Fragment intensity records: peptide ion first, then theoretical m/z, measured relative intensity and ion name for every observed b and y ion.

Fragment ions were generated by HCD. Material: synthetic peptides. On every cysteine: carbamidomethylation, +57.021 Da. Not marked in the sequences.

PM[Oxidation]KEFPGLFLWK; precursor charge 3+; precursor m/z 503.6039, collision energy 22
147.113 ... 0.14 y1; 245.095 ... 0.06 b2; 297.176 ... 0.09 y4²⁺; 325.154 ... 0.33 b5²⁺; 333.192 ... 0.12 y2
353.718 ... 0.05 y5²⁺; 373.190 ... 0.05 b3; 373.681 ... 0.31 b6²⁺; 402.191 ... 0.15 b7²⁺; 430.755 ... 1.00 y7²⁺
446.276 ... 0.13 y3; 458.733 ... 0.44 b8²⁺; 502.233 ... 0.06 b4; 532.268 ... 0.16 b9²⁺; 588.810 ... 0.16 b10²⁺
593.345 ... 0.41 y4; 632.858 ... 0.08 y10²⁺; 649.301 ... 0.28 b5; 681.849 ... 0.10 b11²⁺; 706.376 ... 0.14 y11²⁺
763.450 ... 0.31 y6; 803.376 ... 0.03 b7; 860.503 ... 0.21 y7; 916.460 ... 0.03 b8; 1176.612 ... 0.02 b10

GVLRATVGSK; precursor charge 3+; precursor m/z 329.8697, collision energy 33
147.113 ... 0.81 y1; 157.097 ... 0.29 b2; 213.645 ... 0.02 b4²⁺; 234.145 ... 0.47 y2; 291.166 ... 0.66 y3
359.714 ... 0.10 y7²⁺; 390.235 ... 0.18 y4; 416.256 ... 1.00 y8²⁺; 426.282 ... 0.14 b4; 491.282 ... 0.05 y5
497.319 ... 0.16 b5; 562.320 ... 0.11 y6; 598.367 ... 0.86 b6; 697.436 ... 0.02 b7; 718.421 ... 0.03 y7

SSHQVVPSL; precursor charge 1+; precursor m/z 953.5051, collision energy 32
312.130 ... 0.18 b3; 316.187 ... 0.06 y3; 415.255 ... 0.03 y4; 440.189 ... 0.75 b4; 539.257 ... 1.00 b5
638.326 ... 0.55 b6